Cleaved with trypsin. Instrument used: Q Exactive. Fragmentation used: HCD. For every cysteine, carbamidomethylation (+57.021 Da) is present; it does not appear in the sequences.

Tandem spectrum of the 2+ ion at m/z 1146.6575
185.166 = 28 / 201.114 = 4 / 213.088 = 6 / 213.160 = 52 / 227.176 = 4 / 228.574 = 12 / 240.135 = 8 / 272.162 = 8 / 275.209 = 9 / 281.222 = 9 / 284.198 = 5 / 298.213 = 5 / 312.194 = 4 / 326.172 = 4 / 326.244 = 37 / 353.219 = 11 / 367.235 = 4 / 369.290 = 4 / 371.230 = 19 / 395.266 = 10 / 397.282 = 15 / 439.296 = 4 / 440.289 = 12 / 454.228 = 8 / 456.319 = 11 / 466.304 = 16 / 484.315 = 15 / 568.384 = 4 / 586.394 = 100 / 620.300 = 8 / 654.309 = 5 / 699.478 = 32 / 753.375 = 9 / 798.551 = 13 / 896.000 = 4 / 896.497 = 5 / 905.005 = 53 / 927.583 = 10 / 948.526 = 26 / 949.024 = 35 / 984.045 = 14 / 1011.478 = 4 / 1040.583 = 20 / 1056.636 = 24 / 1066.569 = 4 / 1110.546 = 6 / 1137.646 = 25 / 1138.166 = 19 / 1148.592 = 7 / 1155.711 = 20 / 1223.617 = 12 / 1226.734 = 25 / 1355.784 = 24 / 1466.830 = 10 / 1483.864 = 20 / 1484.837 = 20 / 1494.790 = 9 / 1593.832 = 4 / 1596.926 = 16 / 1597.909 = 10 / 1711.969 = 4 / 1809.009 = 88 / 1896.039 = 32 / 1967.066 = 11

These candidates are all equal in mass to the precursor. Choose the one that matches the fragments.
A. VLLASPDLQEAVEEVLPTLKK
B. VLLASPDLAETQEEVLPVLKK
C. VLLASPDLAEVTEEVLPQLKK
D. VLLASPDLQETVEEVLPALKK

A = VLLASPDLQEAVEEVLPTLKK. Compare the matched b and y ions: 26 for A, 15 for B, 15 for C and 18 for D.

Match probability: 99%
Assigned peaks: 185.166: a2, 213.088: int(PD), 213.160: b2, 227.176: int(LL), 272.162: int(LAS), 275.209: y2, 298.213: int(LLA), 312.194: int(LPT), 326.172: int(PDL), 326.244: b3, 369.290: a4, 397.282: b4, 440.289: int(PTLK), 454.228: int(PDLQ), 456.319: a5, 466.304: b5-H2O, 484.315: b5, 568.384: y5-H2O, 586.394: y5, 654.309: int(PDLQEA), 699.478: y6, 798.551: y7, 896.000: y16-H2O++, 896.497: y16-NH3++, 905.005: y16++, 927.583: y8, 948.526: y17++, 949.024: y17++ isotope, 984.045: y18++, 1040.583: y19++, 1056.636: y9, 1066.569: b10, 1137.646: precursor-H2O++, 1138.166: precursor-NH3++, 1155.711: y10, 1226.734: y11, 1355.784: y12, 1466.830: y13-NH3, 1483.864: y13, 1494.790: b14, 1593.832: b15, 1596.926: y14, 1711.969: y15, 1809.009: y16, 1896.039: y17, 1967.066: y18